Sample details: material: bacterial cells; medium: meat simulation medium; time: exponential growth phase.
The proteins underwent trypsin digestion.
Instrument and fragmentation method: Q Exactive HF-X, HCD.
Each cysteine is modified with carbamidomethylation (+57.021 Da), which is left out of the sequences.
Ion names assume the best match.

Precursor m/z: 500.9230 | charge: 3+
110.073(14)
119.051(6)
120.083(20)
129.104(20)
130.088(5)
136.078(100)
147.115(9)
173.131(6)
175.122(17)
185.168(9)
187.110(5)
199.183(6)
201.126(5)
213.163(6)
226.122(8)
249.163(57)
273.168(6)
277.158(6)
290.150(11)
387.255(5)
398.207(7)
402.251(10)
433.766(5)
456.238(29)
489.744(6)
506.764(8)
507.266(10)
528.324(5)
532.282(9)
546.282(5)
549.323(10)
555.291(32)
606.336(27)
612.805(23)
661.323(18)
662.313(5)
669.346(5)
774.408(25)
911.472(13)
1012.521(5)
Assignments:
ion	m/z
y1 +R	175.12
y2 +D	290.15
y4 +LE	532.28
y5 +E	661.32
y6 +L	774.41
y7 +H	911.47
y7 2+	456.24
y8 +T	1012.52
y8 2+	506.76
y9 2+ +P	555.29
y10 2+ +D	612.81
y11 2+ +I	669.35
b2 +YI	277.16
y9-H2O 2+	546.28
a2	249.16
Imm-H	110.07
Imm-Y	136.08
y8 2+ 13C	507.27
Candidate: YIDPTHLELEDR
Confidence: almost certain
Elemental formula: C66H101N17O23
Monoisotopic mass: 1499.7256 Da
Cleavages seen: 10 of 11
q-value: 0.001
Protein match: Small ribosomal subunit protein uS5 (rpsE, A0A2R7ZUI9)
Location: 3-14
Protein's organism: Carnobacterium divergens
Measured neutral mass: 1499.747 Da
Termini: one end was not made by the enzyme